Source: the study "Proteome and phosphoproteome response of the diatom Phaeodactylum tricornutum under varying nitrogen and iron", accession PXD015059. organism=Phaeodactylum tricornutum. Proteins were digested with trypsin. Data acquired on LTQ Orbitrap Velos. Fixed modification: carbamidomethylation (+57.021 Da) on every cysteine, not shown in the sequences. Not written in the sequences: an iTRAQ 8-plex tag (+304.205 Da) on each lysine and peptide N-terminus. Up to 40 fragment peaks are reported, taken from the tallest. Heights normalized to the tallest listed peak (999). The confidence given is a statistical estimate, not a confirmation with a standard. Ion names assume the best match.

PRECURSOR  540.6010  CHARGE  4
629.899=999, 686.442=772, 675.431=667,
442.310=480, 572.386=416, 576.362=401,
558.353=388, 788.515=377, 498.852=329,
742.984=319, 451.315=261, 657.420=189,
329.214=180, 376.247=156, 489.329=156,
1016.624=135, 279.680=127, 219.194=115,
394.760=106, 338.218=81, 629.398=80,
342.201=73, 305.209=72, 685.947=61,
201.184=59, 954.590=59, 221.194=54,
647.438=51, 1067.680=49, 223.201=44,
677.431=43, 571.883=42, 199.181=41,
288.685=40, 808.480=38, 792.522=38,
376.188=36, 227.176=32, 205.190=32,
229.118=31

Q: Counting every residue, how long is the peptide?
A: Number of residues: 11.

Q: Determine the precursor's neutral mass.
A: Take the m/z, subtract 1.00728, multiply what remains by 4, and you get 2158.375 Da.

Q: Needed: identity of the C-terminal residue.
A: Residue: lysine (K).

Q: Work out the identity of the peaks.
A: {"451.315": "y1", "442.310": "y2^2", "498.852": "y3^2", "572.386": "y4^2", "629.899": "y5^2", "686.442": "y6^2", "742.984": "y7^2", "792.522": "y8^2", "376.247": "b1", "489.329": "b2", "576.362": "b3", "675.431": "b4", "788.515": "b5", "1016.624": "b7", "677.431": "y6-H2O^2", "558.353": "b3-H2O", "657.420": "b4-H2O", "647.438": "a4", "199.181": "int LL-CO", "227.176": "int LL", "229.118": "int LD", "342.201": "int LLD", "808.480": "int DFLK", "305.209": "intact tag"}

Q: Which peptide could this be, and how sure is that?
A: ALSVLLDFLKK, probability 99%

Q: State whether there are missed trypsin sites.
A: Cleavage was missed after K10, for a total of 1.

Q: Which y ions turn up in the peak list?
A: y1, y2, y3, y4, y5, y6, y7 and y8.